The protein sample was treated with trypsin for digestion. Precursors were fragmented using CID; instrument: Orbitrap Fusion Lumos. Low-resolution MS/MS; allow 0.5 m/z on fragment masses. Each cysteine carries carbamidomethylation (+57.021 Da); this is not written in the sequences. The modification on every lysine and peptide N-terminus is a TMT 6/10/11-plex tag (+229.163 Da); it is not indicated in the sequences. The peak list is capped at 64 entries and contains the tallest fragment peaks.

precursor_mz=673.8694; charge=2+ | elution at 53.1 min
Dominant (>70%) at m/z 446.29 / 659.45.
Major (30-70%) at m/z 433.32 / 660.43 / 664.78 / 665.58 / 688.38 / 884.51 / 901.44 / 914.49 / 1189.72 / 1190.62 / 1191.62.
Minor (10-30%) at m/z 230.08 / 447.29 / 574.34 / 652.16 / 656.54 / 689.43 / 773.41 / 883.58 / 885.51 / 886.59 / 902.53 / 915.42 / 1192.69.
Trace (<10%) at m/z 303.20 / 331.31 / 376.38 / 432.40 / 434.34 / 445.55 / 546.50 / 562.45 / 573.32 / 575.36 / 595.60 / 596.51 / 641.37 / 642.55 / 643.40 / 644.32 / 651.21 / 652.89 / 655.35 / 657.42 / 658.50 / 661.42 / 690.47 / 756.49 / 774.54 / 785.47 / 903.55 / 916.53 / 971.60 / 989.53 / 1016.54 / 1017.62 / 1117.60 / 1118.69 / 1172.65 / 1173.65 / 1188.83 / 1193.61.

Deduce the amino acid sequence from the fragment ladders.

The neutral mass of the precursor (m/z 673.8694, 2+) is 1345.724 Da.

With water plus a proton (19.018) as the starting point, the y ladder from the C-terminus reads:
y1 376.38: +357.36 = K(+229.16)
y2 433.32: +56.94 = G
y3 562.45: +129.13 = E
y4 659.45: +97.00 = P
y5 773.41: +113.96 = N
y6 901.44: +128.03 = Q
y7 1016.54: +115.10 = D
What remains between the final y ion and the whole peptide (MH+)? 330.19 = T with the terminal +229.16

b fragments, read from the N-terminus, starting with one proton (1.007):
b1 331.31: +330.30 = T with the terminal +229.16
b2 446.29: +114.98 = D
b3 574.34: +128.05 = Q
b4 688.38: +114.04 = N
b5 785.47: +97.09 = P
b6 914.49: +129.02 = E
b7 971.60: +57.11 = G
Delta mass, final b ion to full peptide (MH+ minus water): 357.12 = K(+229.16)

The assignment is TDQNPEGK, and calculation gives its mass as 1345.724 Da.

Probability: 0.99
Assigned peaks: 303.20 = a1, 331.31 = b1, 376.38 = y1, 433.32 = y2, 434.34 = y2 13C, 446.29 = b2, 447.29 = b2 13C, 562.45 = y3, 574.34 = b3, 575.36 = b3 13C, 641.37 = y4-18, 659.45 = y4, 660.43 = y4 13C, 664.78 = precursor-18^2, 688.38 = b4, 689.43 = b4 13C, 756.49 = y5-17, 773.41 = y5, 774.54 = y5 13C, 785.47 = b5, 883.58 = y6-18, 884.51 = y6-17, 885.51 = y6-17 13C, 901.44 = y6, 902.53 = y6 13C, 914.49 = b6, 915.42 = b6 13C, 971.60 = b7, 1016.54 = y7, 1017.62 = y7 13C